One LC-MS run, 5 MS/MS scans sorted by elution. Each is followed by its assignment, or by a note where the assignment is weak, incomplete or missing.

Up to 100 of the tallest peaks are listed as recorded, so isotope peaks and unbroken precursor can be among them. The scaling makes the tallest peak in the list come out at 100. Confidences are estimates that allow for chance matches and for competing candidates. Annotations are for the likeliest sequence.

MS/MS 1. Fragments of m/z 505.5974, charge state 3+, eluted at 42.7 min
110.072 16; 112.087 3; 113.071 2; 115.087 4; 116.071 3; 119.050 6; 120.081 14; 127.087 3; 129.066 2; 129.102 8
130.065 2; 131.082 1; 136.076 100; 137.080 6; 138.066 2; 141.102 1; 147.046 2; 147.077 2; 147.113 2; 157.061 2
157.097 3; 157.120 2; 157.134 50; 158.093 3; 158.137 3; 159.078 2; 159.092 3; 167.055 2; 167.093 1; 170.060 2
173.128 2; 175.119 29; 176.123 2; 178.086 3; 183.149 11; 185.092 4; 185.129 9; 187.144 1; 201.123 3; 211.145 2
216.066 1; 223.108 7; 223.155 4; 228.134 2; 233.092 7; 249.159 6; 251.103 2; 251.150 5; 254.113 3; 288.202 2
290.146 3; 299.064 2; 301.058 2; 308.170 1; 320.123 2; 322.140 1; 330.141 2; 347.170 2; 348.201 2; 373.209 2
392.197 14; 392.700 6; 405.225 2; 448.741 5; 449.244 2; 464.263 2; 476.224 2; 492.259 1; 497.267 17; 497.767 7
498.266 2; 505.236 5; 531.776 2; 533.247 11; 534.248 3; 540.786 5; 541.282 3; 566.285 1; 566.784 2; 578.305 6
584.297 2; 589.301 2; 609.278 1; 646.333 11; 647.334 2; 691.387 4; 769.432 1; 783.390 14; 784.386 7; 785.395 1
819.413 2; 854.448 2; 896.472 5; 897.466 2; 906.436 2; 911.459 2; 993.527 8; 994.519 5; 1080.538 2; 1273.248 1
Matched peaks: imm(H) = 110.07, imm(R-NH3) = 112.09, imm(Y) = 136.08, imm(Y) 13C = 137.08, int(SP-CO) = 157.10, a2 = 157.13, y1-NH3 = 158.09, a2 13C = 158.14, imm(W) = 159.09, y1 = 175.12, y1 13C = 176.12, int(PI-CO) = 183.15, int(SP) = 185.09, b2 = 185.13, int(PI) = 211.15, int(YS-CO) = 223.11, int(IH-CO) = 223.16, int(YS-H2O) = 233.09, int(YS) = 251.10, int(IH) = 251.15, y2-NH3 = 330.14, y2 = 347.17, int(PIH) = 348.20, y5²⁺ = 392.20, y5²⁺ 13C = 392.70, y6²⁺ = 448.74, y6²⁺ 13C = 449.24, y7²⁺ = 497.27, y7²⁺ 13C = 497.77, y7²⁺ 13C2 = 498.27, y8-H2O²⁺ = 531.78, y3 = 533.25, y3 13C = 534.25, y8²⁺ = 540.79, y9²⁺ = 584.30, int(HIWD[Carbamidomethyl]) = 609.28, y4 = 646.33, y4 13C = 647.33, y5 = 783.39, int(PIHIWD[Carbamidomethyl]) = 819.41, y6 = 896.47, y7 = 993.53
Sequences that fit:
1. ALYSSPIHIWD[Carbamidomethyl]R [moderate, 65%]
2. ALYSSPIH[Carbamidomethyl]IWDR [very low, 5%]
The site of the modification is ambiguous.

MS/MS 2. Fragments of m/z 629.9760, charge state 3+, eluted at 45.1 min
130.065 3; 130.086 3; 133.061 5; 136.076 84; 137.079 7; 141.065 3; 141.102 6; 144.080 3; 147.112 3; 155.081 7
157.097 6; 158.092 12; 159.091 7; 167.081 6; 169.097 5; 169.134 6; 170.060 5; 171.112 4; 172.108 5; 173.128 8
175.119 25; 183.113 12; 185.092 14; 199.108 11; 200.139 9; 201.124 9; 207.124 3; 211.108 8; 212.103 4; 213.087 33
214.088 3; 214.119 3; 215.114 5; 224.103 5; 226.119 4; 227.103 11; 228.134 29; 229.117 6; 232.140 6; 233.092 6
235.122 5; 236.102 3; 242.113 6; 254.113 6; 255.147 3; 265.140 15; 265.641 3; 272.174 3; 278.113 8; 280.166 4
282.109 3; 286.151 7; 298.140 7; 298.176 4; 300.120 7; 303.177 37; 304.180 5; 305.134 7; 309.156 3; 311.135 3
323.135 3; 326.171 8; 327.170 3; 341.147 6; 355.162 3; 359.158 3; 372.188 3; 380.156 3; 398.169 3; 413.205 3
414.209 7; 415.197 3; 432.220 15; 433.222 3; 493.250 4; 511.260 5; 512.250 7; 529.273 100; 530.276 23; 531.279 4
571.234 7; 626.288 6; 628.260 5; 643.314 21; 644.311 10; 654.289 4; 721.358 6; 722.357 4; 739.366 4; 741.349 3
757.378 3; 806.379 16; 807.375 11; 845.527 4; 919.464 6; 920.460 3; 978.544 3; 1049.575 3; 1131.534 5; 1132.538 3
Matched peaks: imm(Y) = 136.08, imm(Y) 13C = 137.08, int(GP) = 155.08, int(PS-CO) = 157.10, y1-NH3 = 158.09, int(PS-H2O) = 167.08, int(IG) = 171.11, y1 = 175.12, int(PS) = 185.09, int(PE-CO) = 199.11, a2 = 201.12, b2-H2O = 211.11, int(NP) = 212.10, int(PD) = 213.09, int(PD) 13C = 214.09, y2-NH3 = 215.11, int(GPS-H2O) = 224.10, int(PE) = 227.10, b2 = 229.12, y2 = 232.14, int(GPS) = 242.11, y5²⁺ = 265.14, y5²⁺ 13C = 265.64, int(YN) = 278.11, int(SPD-H2O) = 282.11, y3-NH3 = 286.15, int(PEA) = 298.14, int(SPD) = 300.12, y3 = 303.18, y3 13C = 304.18, int(NPE-H2O) = 323.14, int(PDI) = 326.17, int(NPE) = 341.15, int(PEAG) = 355.16, int(PSSS) = 359.16, int(SPDI) = 413.21, y4-H2O = 414.21, y4-NH3 = 415.20, y4 = 432.22, y4 13C = 433.22, y5-H2O = 511.26, y5-NH3 = 512.25, y5 = 529.27, y5 13C = 530.28, y5 13C2 = 531.28, int(PSSSPD) = 571.23, y6-NH3 = 626.29, y6 = 643.31, b8-H2O = 739.37, b8 = 757.38, y7 = 806.38, y7 13C = 807.38, y8 = 919.46, y8 13C = 920.46, y10 = 1131.53, y10 13C = 1132.54
Sequences that fit:
1. LN[Deamidated]IGPSSSPDIYNPEAGR [very low, 35%]

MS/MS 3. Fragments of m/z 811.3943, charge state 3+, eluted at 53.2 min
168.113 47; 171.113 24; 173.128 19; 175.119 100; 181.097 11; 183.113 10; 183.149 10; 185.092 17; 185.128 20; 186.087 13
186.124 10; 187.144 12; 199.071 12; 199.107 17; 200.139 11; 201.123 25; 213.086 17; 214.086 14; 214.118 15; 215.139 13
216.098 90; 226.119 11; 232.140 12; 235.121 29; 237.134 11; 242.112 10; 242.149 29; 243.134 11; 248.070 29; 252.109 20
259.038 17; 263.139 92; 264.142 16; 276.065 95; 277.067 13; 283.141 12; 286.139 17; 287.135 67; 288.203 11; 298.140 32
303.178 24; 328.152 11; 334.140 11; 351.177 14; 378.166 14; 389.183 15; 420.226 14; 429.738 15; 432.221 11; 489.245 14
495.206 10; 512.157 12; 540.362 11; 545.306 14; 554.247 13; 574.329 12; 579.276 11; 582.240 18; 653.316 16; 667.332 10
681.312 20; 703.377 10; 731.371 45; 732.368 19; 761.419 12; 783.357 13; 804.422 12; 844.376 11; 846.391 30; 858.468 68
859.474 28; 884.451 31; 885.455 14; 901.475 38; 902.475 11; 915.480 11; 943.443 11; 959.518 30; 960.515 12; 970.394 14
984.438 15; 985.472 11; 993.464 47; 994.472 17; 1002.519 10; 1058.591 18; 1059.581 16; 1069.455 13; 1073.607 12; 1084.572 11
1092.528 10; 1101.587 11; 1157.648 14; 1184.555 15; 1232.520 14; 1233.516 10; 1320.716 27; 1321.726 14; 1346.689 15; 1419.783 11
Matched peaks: y1 = 175.12, a2 = 248.07, int(GGH) = 252.11, b2 = 276.07, b2 13C = 277.07, y2-NH3 = 287.14, int(PTE) = 328.15, int(GGHV) = 351.18, y4 = 574.33, y5 = 703.38, y6 = 804.42, y7-NH3 = 884.45, y7-NH3 13C = 885.46, y7 = 901.48, y7 13C = 902.48, b9 = 970.39, y8 = 1002.52, b10 = 1069.46, y9-NH3 = 1084.57, y9 = 1101.59, b11 = 1232.52, b11 13C = 1233.52, y11-NH3 = 1346.69
Sequences that fit:
1. DC[Carbamidomethyl]LSGWGGHVYVVTPTEVK[Carbamyl]ER [high, 90%]

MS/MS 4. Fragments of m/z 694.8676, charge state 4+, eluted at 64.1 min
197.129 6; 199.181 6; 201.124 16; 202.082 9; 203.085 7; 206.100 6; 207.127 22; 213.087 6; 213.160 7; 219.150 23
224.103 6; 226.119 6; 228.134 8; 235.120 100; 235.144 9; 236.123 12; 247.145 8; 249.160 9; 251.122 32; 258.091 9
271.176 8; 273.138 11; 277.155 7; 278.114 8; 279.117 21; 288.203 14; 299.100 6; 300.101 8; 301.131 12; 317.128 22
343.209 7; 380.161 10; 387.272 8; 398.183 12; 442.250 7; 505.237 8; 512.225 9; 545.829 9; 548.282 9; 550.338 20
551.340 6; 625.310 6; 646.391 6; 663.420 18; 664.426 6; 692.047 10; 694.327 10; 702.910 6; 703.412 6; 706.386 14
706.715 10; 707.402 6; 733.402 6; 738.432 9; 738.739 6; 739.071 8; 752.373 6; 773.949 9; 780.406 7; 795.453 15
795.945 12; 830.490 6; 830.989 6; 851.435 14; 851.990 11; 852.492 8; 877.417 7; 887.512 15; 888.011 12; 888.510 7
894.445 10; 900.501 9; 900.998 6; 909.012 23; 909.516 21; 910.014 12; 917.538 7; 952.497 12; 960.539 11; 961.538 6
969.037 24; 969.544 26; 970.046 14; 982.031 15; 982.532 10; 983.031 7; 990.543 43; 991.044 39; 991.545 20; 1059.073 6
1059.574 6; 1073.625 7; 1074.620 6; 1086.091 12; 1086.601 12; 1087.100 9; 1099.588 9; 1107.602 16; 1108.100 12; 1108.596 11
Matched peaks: b3-NH3 = 300.10, b3 = 317.13, int(PHY) = 398.18, y4-NH3 = 442.25, int(PHYN) = 512.23, y9²⁺ = 545.83, int(PHYNL) = 625.31, y12²⁺ = 702.91, y12²⁺ 13C = 703.41, y18³⁺ = 706.39, y18³⁺ 13C = 706.72, y13²⁺ = 738.43, y19³⁺ = 738.74, y19³⁺ 13C = 739.07, y14²⁺ = 795.45, y15²⁺ = 851.99, y15²⁺ 13C = 852.49, y16-NH3²⁺ = 900.50, y16-NH3²⁺ 13C = 901.00, y16²⁺ = 909.01, y16²⁺ 13C = 909.52, y16²⁺ 13C2 = 910.01, y8-NH3 = 960.54, y8-NH3 13C = 961.54, y17-NH3²⁺ = 982.03, y17-NH3²⁺ 13C = 982.53, y17-NH3²⁺ 13C2 = 983.03, y17²⁺ = 990.54, y17²⁺ 13C = 991.04, y17²⁺ 13C2 = 991.55, y18²⁺ = 1059.07, y18²⁺ 13C = 1059.57, y9-NH3 = 1073.63, y9-NH3 13C = 1074.62, y19²⁺ = 1107.60, y19²⁺ 13C = 1108.10, y19²⁺ 13C2 = 1108.60
Sequences that fit:
1. NAMFVPHYNLNANSIIYALK[Carbamyl]GRAR [low, 45%]
2. NAMFVPHYNLNANSILYALK[Carbamyl]GRAR [low, 45%]
I/L variants: identical fragment masses.

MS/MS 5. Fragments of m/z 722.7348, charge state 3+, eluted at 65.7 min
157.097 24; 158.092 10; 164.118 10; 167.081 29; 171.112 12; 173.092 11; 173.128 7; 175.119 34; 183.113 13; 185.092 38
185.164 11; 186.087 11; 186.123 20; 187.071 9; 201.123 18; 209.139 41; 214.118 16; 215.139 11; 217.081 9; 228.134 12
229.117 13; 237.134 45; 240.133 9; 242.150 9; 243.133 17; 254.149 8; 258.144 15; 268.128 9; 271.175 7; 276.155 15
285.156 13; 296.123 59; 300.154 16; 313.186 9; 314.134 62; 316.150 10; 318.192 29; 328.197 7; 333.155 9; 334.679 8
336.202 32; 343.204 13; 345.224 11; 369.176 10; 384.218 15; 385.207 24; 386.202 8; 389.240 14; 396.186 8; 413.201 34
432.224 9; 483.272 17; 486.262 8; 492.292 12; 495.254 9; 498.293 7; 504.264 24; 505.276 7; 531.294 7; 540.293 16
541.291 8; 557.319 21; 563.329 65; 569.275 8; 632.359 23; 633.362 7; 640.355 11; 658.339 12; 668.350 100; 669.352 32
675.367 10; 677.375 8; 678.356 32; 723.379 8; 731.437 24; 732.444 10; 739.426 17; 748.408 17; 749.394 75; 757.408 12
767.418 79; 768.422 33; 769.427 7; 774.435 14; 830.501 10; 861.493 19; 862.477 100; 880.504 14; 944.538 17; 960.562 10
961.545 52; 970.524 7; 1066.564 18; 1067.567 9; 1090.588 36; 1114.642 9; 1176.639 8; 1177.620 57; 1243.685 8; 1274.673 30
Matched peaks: none made
Sequences that fit: unidentified

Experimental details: Proteolysis: trypsin. Method used for fragmentation: HCD.